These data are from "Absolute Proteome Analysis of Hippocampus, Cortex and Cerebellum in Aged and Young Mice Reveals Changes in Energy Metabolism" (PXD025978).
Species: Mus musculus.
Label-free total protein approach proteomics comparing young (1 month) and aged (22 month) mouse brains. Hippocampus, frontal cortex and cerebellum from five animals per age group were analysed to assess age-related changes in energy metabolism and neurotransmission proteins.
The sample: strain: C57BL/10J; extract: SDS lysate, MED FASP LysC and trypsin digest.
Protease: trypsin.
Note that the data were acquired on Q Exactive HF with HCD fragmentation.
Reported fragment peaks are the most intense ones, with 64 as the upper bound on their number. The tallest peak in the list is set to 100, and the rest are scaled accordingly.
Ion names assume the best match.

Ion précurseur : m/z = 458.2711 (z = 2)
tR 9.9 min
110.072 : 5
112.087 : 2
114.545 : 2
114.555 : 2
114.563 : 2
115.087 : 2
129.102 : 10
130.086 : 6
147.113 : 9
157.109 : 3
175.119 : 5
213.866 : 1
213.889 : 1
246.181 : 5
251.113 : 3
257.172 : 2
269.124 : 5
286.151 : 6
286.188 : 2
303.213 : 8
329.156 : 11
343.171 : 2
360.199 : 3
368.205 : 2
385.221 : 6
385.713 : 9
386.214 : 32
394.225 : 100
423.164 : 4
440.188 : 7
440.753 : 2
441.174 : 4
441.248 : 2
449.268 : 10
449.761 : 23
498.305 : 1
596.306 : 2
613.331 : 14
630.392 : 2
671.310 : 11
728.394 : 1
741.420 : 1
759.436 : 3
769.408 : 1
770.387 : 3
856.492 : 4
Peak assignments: y1 147.113 | y2 303.213 | y5 630.392 | y6 759.436 | b2 286.151 | b4 498.305 | b5 613.331 | b6++ 385.221 | y1-H2O 129.102 | y1-NH3 130.086 | y2-NH3 286.188 | y6-H2O 741.420 | b2-NH3 269.124 | b5-NH3 596.306 | p-H2O++ 449.268 | p-NH3++ 449.761 | imm(R-NH3) 112.087
Shortlist:
  RELVDRK, favoured
  REIVDRK, outside chance
Neutral mass: 914.528 Da